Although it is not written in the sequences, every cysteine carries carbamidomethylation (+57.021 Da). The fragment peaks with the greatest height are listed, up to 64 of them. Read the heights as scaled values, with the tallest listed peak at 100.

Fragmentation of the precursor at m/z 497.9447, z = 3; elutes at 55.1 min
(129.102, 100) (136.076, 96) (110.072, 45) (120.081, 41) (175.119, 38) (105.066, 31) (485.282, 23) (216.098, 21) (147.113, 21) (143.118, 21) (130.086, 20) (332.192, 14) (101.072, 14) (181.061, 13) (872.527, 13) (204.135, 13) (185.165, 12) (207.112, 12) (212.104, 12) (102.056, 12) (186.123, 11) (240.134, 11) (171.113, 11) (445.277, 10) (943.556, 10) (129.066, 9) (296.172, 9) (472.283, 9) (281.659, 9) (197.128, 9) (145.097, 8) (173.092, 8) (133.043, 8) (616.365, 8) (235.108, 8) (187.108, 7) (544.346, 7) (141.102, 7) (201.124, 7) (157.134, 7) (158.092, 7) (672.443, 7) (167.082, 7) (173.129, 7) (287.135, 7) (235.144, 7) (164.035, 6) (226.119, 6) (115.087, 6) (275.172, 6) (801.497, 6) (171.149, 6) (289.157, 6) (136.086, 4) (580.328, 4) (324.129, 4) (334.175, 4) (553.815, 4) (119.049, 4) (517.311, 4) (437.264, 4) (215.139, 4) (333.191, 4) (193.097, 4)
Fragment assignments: y1 +K at 147.11, y2 +G at 204.14, y3 +A at 275.17, y4 +G at 332.19, y5 +I at 445.28, y6 +V at 544.35, y7 +K at 672.44, y9 +AE at 872.53, y10 +A at 943.56, y10^2 at 472.28, y11^2 +Y at 553.82, b2 +SQ at 216.10, b3 +A at 287.14, y1-H2O at 129.10, y1-NH3 at 130.09, y2-H2O at 186.12, y2-NH3 at 187.11, internal AVY at 334.18, immonium Q at 101.07, immonium E at 102.06, immonium Y at 136.08
Shortlist:
#1 SQAVYAAEKVIGAGK, probability 99%
PTMs: none
Elemental formula: C66H110N18O21
Bond coverage: 12 of 14
Protein: Cysteine and glycine-rich protein 1 (CSRP1, P21291)
Protein positions: 123-137
Taxon: Homo sapiens
Neutral mass: 1490.812 Da
Stretches of unproven order: S1-Q2, A7-E8

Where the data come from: Species sampled: Homo sapiens. The sample: material: primary fibroblasts; treatment: untreated control; extract: nuclear protein fraction; method: LC-MS/MS Q Exactive, data-dependent, label-free. Note that fragmentation was by HCD.